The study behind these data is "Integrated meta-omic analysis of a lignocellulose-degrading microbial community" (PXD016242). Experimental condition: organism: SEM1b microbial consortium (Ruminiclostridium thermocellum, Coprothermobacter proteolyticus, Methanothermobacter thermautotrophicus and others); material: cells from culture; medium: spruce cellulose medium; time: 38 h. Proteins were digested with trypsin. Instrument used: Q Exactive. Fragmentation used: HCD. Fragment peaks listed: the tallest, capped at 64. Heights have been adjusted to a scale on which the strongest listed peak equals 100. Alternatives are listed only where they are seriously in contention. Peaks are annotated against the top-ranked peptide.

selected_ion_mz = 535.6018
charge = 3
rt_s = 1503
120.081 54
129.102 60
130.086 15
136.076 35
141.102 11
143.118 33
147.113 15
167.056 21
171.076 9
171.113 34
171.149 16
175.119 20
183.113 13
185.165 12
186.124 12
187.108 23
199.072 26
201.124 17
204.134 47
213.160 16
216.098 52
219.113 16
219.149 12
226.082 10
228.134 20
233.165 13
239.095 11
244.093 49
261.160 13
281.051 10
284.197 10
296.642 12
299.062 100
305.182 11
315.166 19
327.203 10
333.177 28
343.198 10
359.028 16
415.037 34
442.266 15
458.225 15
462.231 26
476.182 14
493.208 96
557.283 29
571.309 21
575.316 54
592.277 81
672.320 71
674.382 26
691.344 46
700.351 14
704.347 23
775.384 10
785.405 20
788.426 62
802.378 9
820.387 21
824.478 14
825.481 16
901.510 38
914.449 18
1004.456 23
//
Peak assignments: y1 (147.113), y2 (333.177), y3 (493.208), y4 (592.277), y4^2 (296.642), y5 (691.344), y6 (820.387), b3 (343.198), b4 (442.266), b6 (672.320), b7 (785.405), b8 (914.449), y1-H2O (129.102), y1-NH3 (130.086), y2-H2O (315.166), y3-NH3 (476.182), y6-H2O (802.378), a2 (187.108), int KVDD (458.225)
Top candidate: DVKVDDIEVVC[+57.0215]E[+57.0215]K
Chance of being right: 0.55
Not ruled out: DVKVDDIEVVC[+57.0215]EK[+57.0215] (0.20)
Localization is not certain.
Measured neutral mass: 1603.784 Da